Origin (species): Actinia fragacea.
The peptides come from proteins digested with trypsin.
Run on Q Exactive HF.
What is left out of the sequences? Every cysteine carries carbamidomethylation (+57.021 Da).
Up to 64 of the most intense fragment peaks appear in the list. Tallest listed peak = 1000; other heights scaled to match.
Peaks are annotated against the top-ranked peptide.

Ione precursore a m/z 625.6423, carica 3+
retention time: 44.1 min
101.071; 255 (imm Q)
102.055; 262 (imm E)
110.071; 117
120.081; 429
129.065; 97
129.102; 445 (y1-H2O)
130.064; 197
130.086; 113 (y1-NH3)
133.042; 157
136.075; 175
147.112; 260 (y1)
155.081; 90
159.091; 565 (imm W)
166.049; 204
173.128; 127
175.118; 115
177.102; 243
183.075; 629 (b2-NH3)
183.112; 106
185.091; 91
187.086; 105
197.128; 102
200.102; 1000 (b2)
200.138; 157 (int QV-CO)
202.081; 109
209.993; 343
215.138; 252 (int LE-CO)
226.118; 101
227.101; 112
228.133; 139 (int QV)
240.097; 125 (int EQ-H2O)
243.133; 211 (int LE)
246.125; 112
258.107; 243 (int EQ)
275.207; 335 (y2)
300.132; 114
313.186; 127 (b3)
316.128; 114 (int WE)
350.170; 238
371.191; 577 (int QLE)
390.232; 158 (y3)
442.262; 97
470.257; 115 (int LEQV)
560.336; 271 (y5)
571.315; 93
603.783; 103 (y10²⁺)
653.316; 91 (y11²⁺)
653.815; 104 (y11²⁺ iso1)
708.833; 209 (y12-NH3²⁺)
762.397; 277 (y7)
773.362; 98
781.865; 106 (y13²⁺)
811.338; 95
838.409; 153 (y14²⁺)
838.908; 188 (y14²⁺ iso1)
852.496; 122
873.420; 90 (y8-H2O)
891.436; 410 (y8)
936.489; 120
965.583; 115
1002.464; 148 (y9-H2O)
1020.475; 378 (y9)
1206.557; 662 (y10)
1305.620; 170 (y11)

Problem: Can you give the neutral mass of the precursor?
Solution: Evaluating 3 × (m/z − 1.00728) gives 1873.905 Da.

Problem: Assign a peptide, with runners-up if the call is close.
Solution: {"AQLEQVWEESDGLDKK": "very strong, 99%"}